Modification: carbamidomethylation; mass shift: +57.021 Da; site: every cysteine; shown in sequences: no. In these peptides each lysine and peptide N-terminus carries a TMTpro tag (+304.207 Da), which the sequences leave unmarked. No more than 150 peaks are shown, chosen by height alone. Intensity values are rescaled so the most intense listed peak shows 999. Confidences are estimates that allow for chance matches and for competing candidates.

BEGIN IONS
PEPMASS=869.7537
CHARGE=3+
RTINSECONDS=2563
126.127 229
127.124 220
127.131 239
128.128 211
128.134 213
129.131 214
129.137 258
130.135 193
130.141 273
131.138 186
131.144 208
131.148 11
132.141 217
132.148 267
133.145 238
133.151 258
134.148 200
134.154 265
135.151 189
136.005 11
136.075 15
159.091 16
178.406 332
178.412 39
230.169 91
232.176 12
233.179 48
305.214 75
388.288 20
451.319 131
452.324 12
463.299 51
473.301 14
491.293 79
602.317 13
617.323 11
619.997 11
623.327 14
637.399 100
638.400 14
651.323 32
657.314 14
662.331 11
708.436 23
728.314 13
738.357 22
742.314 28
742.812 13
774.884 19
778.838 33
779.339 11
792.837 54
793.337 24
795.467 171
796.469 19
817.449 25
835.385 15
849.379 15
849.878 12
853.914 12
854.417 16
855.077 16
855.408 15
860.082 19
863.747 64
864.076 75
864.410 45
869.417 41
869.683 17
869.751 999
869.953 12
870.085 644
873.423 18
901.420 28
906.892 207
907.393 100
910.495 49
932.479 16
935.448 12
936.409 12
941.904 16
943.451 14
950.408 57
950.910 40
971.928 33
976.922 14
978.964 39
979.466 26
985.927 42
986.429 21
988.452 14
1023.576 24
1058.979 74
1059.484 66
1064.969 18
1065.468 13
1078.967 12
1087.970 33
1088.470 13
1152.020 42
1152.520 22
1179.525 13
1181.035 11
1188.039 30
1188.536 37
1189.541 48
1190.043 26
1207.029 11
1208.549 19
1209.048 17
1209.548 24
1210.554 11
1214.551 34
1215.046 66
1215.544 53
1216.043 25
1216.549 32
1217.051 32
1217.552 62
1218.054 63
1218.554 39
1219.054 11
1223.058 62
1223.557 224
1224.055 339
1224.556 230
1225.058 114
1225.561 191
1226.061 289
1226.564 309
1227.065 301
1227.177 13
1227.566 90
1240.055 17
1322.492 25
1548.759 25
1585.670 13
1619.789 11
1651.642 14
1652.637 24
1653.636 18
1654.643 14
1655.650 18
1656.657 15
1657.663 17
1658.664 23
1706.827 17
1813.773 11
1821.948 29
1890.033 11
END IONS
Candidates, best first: {"WCSYSASNNSTIDSAWK, carrying a sodium ion in place of a proton (+21.982 Da) at an undetermined site": "probable"}
Protein's organism: Homo sapiens; Precursor neutral mass: 2606.239 Da
Ions assigned: prec^3+ (869.751), prec^3+ isotope (870.085), reporter (130.141), reporter (132.148), reporter (134.154), reporter (129.137), reporter (133.151), reporter (127.131), reporter (133.145), reporter (126.127), reporter (127.124), reporter (132.141), reporter (129.131), reporter (128.134), reporter (128.128), reporter (131.144), reporter (134.148), reporter (130.135), reporter (135.151), reporter (131.138), y4 (795.467), y1 (451.319), y2 (637.399), b1 (491.293), whole tag (305.214), prec-H2O^3+ isotope (864.076), y16^2+ (1058.979), y16^2+ isotope (1059.484), prec-H2O^3+ (863.747), a1 (463.299), prec-H2O^3+ 2nd isotope (864.410), y15^2+ (978.964), b2 (651.323), b4 (901.420), y15^2+ isotope (979.466), y11 (1548.759), y3 (708.436), b3 (738.357), y4 isotope (796.469), y11^2+ (774.884), a4 (873.423), y13 (1706.827), y5 (932.479), imm. W (159.091), y13^2+ isotope (854.417), imm. Y (136.075), b5 (988.452), y2 isotope (638.400), a2 (623.327), y1 isotope (452.324), y14^2+ (935.448), y13^2+ (853.914), reporter (131.148), y8^2+ (617.323), y12 (1619.789)

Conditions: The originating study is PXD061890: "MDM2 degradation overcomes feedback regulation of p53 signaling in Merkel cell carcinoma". Source organism: Homo sapiens. The protease here was trypsin. Instrument: Orbitrap Fusion Lumos; fragmentation: HCD.